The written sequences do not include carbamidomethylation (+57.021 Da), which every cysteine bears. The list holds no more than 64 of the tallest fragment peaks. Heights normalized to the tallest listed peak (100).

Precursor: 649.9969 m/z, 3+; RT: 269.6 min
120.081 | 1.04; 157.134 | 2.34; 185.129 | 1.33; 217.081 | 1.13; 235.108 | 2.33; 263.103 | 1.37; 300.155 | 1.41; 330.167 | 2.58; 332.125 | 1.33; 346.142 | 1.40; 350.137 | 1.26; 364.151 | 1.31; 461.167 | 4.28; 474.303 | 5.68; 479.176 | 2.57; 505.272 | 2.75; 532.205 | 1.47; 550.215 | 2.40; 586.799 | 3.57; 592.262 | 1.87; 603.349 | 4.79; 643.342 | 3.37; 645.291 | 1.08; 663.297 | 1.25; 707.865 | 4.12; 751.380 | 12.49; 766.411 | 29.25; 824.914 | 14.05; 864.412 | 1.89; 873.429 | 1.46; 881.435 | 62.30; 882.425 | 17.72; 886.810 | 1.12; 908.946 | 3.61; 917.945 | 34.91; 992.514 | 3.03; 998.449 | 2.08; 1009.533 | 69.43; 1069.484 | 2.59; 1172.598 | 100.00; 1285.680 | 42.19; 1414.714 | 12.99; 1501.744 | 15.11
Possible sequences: {"IADFSELYKDYESLVR": "99%"}
Modified residues: none | Calculated mass: 1946.9626 Da | Error: +3.2 ppm | Bonds covered: 12 of 15 | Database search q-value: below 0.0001
Peak identities: 120.081 Imm-F, 157.134 a2, 185.129 b2, 217.081 internal SE, 235.108 internal FS, 263.103 internal DF, 300.155 b3, 330.167 internal SEL, 332.125 internal DFS-H2O, 346.142 internal FSE-H2O, 350.137 internal DFS, 364.151 internal FSE, 474.303 y4, 479.176 internal DFSE, 505.272 y8^2+, 586.799 y9^2+, 603.349 y5, 643.342 y10^2+, 645.291 b6-H2O, 663.297 b6, 707.865 y11^2+, 751.380 y12^2+, 766.411 y6, 824.914 y13^2+, 864.412 y7-NH3, 873.429 y14-H2O^2+, 881.435 y7, 882.425 y14^2+, 908.946 y15-H2O^2+, 917.945 y15^2+, 992.514 y8-NH3, 1009.533 y8, 1172.598 y9, 1285.680 y10, 1414.714 y11, 1501.744 y12

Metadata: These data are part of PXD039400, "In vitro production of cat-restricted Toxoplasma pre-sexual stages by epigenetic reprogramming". The study covers Homo sapiens and Toxoplasma gondii RH. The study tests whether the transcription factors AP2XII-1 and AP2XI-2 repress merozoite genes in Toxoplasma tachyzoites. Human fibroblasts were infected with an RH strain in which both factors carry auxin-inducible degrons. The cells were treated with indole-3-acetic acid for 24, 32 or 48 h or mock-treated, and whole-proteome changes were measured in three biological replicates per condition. Infected human fibroblasts were lysed in cell lysis buffer. Proteins were stacked on a NuPAGE gel and digested in-gel with trypsin. NanoLC-MS/MS used a 200 cm µPAC column, a 360-min gradient and a Q Exactive HF. Recorded for this sample: strain: RH AP2XII-1 mAID / AP2XI-2 mAID; material: infected human foreskin fibroblast cells; genotype: AP2XII-1 and AP2XI-2 conditional double knockdown (auxin-inducible degron); treatment: indole-3-acetic acid (AP2 depletion); time: 48 h; medium: DMEM with 10% fetal bovine serum. Peptides were generated by digestion with trypsin. Recorded on Q Exactive HF.